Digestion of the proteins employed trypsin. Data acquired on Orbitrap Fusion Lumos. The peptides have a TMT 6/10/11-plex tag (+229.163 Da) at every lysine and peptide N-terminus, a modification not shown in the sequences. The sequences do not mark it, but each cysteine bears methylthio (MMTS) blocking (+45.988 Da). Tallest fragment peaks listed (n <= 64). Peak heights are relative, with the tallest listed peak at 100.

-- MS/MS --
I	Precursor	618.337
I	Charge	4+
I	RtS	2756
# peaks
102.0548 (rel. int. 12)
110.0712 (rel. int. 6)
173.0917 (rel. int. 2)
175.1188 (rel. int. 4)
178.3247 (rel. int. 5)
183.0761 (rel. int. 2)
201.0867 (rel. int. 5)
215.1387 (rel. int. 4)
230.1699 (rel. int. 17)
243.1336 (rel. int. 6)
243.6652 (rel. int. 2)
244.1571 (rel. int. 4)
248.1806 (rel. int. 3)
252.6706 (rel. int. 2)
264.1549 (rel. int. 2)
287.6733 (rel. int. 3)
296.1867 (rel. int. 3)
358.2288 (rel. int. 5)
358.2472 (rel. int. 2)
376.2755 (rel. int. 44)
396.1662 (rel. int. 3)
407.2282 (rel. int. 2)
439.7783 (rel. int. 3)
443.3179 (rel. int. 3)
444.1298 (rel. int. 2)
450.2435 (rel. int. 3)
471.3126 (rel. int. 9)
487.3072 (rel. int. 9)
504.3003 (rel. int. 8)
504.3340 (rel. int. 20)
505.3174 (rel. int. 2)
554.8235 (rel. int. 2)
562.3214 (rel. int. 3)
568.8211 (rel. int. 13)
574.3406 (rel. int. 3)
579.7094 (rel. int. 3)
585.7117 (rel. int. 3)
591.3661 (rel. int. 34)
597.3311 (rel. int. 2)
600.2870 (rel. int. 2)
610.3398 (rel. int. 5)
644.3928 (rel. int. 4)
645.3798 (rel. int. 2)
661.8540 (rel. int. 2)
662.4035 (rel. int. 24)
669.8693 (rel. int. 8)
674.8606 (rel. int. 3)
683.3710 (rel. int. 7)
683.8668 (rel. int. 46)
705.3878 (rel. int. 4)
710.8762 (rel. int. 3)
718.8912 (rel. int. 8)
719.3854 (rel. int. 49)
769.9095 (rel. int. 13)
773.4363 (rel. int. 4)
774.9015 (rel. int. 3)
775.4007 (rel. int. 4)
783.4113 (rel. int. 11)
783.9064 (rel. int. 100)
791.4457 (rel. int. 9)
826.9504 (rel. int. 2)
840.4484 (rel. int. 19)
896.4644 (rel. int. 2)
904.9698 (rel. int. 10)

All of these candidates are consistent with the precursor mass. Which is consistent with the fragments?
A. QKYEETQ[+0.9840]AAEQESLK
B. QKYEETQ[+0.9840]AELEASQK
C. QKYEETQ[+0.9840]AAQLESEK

B
Count the b and y ions that match: 8 for A, 17 for B and 9 for C.

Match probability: 90%
Marked peaks: {"y1 +K": 376.2755, "y2 +Q": 504.3340, "y2(2+)": 252.6706, "y3 +S": 591.3661, "y3(2+)": 296.1867, "y4 +A": 662.4035, "y5 +E": 791.4457, "b1 +Q": 358.2288, "b2(2+) +K": 358.2472, "b3(2+) +Y": 439.7783, "b4(2+) +E": 504.3003, "b5(2+) +E": 568.8211, "b7(2+) +TQ[+0.9840]": 683.8668, "b8(2+) +A": 719.3854, "b9(2+) +E": 783.9064, "b10(2+) +L": 840.4484, "b11(2+) +E": 904.9698, "y2-NH3": 487.3072, "y2-NH3(2+)": 244.1571, "y3-NH3": 574.3406, "y3-NH3(2+)": 287.6733, "y4-H2O": 644.3928, "y4-NH3": 645.3798, "y5-H2O": 773.4363, "b6-H2O(2+)": 610.3398, "b7-H2O(2+)": 674.8606, "b8-NH3(2+)": 710.8762, "b9-H2O(2+)": 774.9015, "b11-NH3(2+)": 896.4644, "internal-Q[+0.9840]A-CO": 173.0917, "internal-Q[+0.9840]A": 201.0867, "internal-EL-CO": 215.1387, "internal-EL": 243.1336, "imm E": 102.0548, "cleaved tag": 230.1699, "b9-H2O(2+)+i": 775.4007}